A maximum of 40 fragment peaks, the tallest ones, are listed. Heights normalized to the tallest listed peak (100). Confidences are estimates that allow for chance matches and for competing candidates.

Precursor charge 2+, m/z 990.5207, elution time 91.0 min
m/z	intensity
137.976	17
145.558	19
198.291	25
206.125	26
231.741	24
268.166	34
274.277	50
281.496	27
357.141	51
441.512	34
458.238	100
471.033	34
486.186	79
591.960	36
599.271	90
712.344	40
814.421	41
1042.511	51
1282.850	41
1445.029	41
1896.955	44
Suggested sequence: [Acetyl]-AGGEELLILIDNEIPEGR
Assignment confidence: 0.90
Modified residues: acetylation on the N-terminus; Elemental formula: C86H142N22O31; Share of listed intensity explained: 50%; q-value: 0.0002; From protein: SH3 domain-containing protein (RRG08_036925, A0AAE0ZIH2); Taxon: Elysia crispata; Neutral mass: 1979.027 Da; Order not fixed by the main ion series: A1-E4, I10-D11, N12-I14, P15-R18
Peak identities:
458.238 y4+
814.421 y7+
1042.511 y9+
357.141 b4+
486.186 b5+
599.271 b6+
712.344 b7+

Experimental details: Sample source (organism): Elysia crispata. Mucus extracted in Tris/urea/SDS buffer, reduced, alkylated, acetone-precipitated; SDS-PAGE, in-gel trypsin digestion; nanoLC (EASY-Spray C18, 120 min gradient) on Q Exactive Orbitrap MS/MS. The sample: material: mucus; time: adult. The protease used was trypsin. Instrument used: Q Exactive. Fragmentation used: HCD.